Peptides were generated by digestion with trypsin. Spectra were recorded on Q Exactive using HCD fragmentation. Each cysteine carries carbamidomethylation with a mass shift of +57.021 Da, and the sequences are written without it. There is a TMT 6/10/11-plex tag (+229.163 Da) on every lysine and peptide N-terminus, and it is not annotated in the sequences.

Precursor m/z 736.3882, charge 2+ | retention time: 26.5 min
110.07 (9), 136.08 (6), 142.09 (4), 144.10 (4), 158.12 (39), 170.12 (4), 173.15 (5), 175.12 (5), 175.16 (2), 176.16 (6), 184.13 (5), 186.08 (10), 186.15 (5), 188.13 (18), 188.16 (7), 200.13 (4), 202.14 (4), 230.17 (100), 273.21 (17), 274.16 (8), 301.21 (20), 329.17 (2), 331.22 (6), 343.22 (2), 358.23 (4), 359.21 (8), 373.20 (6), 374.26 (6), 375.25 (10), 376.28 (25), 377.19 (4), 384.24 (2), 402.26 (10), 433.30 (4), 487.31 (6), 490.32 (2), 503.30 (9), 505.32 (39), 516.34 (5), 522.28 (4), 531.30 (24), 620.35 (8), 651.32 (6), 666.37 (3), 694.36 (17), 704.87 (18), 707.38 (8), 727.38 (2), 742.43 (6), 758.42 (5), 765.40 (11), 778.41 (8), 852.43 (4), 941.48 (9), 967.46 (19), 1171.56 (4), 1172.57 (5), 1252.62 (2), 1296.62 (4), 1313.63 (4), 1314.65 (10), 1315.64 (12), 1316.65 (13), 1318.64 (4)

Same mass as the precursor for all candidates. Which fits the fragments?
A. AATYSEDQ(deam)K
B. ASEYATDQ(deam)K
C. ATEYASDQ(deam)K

C
b and y ion matches: 7 for A, 7 for B and 14 for C.

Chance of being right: 0.99
Fragment ions: 230.17 is cleaved tag; 505.32 is y2; 376.28 is y1; 531.30 is b3; 301.21 is b1; 967.46 is b7; 273.21 is a1; 694.36 is b4; 765.40 is b5; 402.26 is b2; 503.30 is a3; 941.48 is y6; 620.35 is y3; 778.41 is y5; 707.38 is y4; 487.31 is y2-18; 136.08 is imm Y; 374.26 is a2; 1172.57 is y8 13C; 1171.56 is y8; 852.43 is b6; 666.37 is a4; 727.38 is prec-18^2+; 384.24 is b2-18